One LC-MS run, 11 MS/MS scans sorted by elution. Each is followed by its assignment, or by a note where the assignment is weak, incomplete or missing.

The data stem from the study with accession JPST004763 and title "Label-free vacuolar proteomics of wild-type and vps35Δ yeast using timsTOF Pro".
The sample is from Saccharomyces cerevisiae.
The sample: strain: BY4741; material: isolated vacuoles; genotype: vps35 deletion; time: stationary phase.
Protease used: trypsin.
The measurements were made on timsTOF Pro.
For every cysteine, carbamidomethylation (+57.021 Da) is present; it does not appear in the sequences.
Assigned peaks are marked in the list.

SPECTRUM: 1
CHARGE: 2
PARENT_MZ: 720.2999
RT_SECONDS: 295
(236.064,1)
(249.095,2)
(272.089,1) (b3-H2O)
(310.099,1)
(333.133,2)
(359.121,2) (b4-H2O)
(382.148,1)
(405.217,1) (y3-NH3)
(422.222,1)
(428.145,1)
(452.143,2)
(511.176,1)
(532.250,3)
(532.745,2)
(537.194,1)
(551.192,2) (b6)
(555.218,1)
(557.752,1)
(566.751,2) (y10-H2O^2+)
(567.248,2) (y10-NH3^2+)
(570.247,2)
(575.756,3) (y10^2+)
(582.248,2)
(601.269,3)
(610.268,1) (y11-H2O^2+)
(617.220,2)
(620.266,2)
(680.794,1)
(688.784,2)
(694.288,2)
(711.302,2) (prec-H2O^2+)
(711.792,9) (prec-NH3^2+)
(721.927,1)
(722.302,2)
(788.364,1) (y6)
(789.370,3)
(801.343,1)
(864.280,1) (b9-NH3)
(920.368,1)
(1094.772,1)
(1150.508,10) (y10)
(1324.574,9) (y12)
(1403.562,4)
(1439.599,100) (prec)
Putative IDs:
* DSSSSSTNDHQFK (0.90)
Error: -7.5 ppm | Backbone bonds with an ion: 4 of 12 | Organism: Saccharomyces cerevisiae | Precursor neutral mass: 1438.585 Da

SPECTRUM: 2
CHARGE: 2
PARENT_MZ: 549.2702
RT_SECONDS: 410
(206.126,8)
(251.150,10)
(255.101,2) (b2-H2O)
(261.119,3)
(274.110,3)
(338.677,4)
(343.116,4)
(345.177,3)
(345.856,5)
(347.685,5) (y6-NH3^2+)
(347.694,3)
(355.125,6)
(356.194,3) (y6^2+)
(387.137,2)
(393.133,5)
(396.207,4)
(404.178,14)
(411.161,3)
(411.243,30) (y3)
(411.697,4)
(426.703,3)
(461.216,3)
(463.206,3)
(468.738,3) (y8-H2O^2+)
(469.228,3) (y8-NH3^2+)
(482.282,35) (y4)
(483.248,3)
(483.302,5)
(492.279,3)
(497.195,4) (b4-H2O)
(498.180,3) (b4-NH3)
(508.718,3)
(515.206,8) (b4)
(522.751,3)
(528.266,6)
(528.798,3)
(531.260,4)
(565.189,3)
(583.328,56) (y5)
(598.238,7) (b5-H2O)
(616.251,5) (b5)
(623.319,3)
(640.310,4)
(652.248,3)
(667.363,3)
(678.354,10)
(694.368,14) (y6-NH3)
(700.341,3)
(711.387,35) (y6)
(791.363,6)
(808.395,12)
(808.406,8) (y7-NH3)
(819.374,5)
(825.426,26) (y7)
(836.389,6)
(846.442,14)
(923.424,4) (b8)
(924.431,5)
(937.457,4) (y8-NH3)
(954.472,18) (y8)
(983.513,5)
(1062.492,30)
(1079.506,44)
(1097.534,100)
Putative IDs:
* (+42.01)-TENQTAHVR (0.99)
Error: -0.3 ppm | Backbone bonds with an ion: 7 of 8 | Organism: Saccharomyces cerevisiae | Precursor neutral mass: 1096.526 Da

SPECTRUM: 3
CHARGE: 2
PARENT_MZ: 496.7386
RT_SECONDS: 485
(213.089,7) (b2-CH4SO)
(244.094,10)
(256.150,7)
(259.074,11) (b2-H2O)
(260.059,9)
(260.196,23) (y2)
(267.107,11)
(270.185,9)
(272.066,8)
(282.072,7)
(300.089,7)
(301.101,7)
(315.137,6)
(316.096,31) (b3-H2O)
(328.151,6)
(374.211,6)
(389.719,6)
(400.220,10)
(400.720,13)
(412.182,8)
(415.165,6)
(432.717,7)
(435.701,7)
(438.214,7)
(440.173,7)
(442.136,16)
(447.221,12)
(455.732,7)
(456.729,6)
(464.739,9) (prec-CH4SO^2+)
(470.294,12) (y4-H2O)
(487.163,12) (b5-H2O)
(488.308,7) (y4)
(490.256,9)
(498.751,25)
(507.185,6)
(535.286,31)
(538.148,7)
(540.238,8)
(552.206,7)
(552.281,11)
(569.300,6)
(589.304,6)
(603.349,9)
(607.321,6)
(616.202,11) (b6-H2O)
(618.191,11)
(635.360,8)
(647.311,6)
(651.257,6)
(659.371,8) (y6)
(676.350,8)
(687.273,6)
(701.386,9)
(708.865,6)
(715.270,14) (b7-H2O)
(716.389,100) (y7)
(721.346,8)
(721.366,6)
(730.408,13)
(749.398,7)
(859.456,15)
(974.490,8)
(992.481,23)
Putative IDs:
* EM(+15.99)GGNEVLK (0.98)
Error: -1.8 ppm | Backbone bonds with an ion: 4 of 8 | Organism: Saccharomyces cerevisiae | Precursor neutral mass: 991.463 Da

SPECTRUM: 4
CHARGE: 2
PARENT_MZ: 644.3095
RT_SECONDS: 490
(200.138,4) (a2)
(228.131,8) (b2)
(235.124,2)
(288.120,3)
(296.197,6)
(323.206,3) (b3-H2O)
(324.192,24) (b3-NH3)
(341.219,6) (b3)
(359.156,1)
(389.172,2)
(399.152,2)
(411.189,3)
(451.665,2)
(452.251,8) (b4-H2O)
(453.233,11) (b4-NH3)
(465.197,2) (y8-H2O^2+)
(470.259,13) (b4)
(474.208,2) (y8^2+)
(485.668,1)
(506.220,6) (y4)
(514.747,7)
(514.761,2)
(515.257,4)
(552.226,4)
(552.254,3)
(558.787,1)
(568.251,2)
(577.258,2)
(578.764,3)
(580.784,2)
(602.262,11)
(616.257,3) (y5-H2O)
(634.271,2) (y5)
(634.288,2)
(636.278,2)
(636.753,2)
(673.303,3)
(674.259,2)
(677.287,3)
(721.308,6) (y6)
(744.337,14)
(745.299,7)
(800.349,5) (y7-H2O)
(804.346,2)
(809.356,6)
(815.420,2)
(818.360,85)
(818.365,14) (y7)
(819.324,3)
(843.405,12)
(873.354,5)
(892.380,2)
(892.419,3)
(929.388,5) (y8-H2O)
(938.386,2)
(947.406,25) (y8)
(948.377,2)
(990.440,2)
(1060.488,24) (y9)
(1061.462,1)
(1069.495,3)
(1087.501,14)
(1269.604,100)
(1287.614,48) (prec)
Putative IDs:
* QVIEPSQDSER (0.99)
Error: -4.5 ppm | Backbone bonds with an ion: 6 of 10 | Organism: Saccharomyces cerevisiae | Precursor neutral mass: 1286.604 Da

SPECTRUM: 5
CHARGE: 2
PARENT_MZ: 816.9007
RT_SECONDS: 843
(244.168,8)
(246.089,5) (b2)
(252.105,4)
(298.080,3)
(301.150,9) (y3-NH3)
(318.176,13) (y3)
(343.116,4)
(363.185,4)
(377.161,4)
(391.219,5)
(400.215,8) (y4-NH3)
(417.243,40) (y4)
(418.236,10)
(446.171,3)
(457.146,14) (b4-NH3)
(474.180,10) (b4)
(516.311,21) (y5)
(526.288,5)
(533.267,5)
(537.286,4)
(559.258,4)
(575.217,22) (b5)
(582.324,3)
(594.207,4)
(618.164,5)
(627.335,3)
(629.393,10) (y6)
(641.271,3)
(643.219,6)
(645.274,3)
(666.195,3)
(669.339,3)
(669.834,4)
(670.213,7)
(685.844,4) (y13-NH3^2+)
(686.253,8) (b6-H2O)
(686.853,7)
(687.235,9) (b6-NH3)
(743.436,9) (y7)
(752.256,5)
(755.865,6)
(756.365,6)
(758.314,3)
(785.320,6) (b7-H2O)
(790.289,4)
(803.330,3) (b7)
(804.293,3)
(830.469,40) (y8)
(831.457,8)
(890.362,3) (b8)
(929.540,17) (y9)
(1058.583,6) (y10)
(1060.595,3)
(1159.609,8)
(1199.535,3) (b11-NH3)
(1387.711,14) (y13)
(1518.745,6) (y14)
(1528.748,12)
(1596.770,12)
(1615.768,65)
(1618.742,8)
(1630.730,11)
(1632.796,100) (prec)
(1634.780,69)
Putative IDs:
* NMNNTEVSNLVVNGK (0.99)
Error: -4.2 ppm | Backbone bonds with an ion: 11 of 14 | Organism: Saccharomyces cerevisiae | Precursor neutral mass: 1631.787 Da

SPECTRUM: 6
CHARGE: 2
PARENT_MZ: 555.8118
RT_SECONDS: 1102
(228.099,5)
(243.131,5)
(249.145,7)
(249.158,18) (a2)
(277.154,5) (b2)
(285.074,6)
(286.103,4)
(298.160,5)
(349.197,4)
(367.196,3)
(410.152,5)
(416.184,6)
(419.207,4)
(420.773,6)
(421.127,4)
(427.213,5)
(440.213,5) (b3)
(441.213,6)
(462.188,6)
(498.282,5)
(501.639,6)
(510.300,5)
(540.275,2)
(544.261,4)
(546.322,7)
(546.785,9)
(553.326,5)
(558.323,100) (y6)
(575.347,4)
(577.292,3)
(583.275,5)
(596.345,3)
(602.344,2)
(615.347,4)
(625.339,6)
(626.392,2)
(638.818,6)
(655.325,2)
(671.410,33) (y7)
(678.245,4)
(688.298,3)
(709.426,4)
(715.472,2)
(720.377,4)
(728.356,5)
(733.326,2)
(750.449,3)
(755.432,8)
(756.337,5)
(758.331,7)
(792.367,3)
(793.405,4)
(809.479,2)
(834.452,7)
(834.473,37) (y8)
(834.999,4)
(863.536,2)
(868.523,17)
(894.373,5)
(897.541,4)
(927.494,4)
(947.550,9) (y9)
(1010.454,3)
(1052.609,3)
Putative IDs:
* YIYIPLGGSK (0.90)
Error: -2.7 ppm | Backbone bonds with an ion: 4 of 9 | Organism: Saccharomyces cerevisiae | Precursor neutral mass: 1109.609 Da

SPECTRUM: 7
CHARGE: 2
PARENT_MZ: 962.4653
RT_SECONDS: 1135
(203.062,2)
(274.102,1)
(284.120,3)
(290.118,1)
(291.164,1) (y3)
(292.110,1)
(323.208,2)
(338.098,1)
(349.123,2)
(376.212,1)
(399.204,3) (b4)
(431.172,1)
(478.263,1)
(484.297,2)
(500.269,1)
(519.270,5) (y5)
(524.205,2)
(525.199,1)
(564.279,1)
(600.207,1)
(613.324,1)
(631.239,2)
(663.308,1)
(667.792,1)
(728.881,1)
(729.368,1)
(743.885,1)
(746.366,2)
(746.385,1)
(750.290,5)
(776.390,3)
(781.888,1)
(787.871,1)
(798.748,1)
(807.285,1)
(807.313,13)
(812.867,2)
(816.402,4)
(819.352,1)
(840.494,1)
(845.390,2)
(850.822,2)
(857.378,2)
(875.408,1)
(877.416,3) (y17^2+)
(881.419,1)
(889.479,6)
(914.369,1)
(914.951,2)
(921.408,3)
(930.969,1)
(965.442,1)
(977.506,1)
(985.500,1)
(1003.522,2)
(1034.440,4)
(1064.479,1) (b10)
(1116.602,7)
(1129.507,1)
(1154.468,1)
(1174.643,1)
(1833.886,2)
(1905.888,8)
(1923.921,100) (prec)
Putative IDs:
* LGPMLNSFM(+15.99)GAGNVDISGK (0.85)
Error: -3.6 ppm | Backbone bonds with an ion: 5 of 18 | Organism: Saccharomyces cerevisiae | Precursor neutral mass: 1922.916 Da

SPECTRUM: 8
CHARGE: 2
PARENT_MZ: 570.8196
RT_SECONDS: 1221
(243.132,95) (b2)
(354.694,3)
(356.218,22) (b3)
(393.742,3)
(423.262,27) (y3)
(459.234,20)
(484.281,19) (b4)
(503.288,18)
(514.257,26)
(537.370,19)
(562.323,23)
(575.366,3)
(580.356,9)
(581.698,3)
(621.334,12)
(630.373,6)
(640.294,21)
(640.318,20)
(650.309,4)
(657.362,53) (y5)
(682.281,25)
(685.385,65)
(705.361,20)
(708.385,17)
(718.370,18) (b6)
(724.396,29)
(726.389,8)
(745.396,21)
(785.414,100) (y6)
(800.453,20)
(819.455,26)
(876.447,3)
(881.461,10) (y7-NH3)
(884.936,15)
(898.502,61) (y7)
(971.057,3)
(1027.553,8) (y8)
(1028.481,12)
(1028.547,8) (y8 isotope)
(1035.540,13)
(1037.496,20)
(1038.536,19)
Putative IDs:
* LELQSFLYK (0.70)
Precursor neutral mass: 1139.625 Da

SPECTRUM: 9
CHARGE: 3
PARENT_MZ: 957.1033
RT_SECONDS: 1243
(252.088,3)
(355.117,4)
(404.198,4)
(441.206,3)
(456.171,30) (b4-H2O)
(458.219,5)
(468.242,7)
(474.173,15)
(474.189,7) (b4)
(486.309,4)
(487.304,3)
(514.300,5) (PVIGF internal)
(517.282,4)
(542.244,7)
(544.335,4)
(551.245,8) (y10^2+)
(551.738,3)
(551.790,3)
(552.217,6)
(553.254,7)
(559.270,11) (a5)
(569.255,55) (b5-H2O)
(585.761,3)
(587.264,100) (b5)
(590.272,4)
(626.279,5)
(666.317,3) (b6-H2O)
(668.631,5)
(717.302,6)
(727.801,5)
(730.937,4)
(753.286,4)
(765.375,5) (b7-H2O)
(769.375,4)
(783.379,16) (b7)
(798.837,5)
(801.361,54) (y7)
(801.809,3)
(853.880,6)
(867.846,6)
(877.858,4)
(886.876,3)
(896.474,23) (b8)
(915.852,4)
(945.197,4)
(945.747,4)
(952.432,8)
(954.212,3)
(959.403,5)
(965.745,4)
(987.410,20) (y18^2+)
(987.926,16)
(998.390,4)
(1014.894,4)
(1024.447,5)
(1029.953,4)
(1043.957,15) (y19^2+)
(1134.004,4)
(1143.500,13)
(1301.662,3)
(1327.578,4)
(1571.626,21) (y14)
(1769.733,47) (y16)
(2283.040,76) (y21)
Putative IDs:
* EDQTIPVIGFPTPDEEGNEPPTDDEK (0.90)
Error: +1.9 ppm | Backbone bonds with an ion: 8 of 25 | Organism: Saccharomyces cerevisiae | Precursor neutral mass: 2868.288 Da

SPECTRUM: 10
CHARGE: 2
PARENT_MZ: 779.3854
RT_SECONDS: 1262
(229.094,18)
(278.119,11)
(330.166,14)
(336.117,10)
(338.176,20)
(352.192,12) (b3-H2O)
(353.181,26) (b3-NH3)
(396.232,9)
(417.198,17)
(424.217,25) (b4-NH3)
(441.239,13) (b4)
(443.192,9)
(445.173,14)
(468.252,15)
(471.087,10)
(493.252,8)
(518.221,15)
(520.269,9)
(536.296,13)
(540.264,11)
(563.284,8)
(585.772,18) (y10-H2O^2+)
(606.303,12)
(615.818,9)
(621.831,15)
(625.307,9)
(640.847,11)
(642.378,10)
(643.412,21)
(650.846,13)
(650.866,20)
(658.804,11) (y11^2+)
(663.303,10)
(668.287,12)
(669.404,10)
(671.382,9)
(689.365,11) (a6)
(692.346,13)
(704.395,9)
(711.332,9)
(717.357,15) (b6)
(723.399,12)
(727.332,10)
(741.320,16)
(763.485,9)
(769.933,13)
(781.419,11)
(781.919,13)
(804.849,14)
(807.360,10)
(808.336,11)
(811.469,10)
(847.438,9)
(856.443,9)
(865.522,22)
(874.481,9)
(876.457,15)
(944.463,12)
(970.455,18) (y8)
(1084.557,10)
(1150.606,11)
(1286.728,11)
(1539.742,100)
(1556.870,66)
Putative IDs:
* QLQAFESDMLTFK (0.90)
Error: +1.1 ppm | Backbone bonds with an ion: 4 of 12 | Organism: Saccharomyces cerevisiae | Precursor neutral mass: 1556.756 Da

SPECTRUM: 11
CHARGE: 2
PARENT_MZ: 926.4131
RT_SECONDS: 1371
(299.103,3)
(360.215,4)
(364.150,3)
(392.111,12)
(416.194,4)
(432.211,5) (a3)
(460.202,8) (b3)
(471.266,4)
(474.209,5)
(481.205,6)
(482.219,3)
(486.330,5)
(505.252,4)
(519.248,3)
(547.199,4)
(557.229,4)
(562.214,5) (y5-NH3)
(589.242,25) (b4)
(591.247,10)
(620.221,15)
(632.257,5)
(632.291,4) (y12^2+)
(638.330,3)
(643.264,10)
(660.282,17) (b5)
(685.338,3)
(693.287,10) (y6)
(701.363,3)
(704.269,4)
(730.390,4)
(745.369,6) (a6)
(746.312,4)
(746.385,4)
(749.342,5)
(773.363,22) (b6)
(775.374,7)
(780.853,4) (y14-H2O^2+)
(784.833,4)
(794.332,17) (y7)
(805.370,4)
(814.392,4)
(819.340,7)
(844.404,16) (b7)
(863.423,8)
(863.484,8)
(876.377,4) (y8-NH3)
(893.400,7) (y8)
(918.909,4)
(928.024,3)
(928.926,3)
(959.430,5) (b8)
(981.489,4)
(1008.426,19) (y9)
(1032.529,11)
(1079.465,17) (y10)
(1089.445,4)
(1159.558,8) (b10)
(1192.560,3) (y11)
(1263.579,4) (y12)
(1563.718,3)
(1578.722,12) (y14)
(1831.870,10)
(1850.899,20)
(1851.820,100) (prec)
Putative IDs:
* CLWEALADVTNDDMAK (0.99)
Error: -3.4 ppm | Backbone bonds with an ion: 9 of 15 | Organism: Saccharomyces cerevisiae | Precursor neutral mass: 1850.812 Da
Likely co-fragmented peptide: DM(+15.99)ELDVVGLLETDTQR/2 at m/z 925.45, with 392.111 is b3, 519.248 is y4, 620.221 is b5, 749.342 is y6, 1032.529 is y9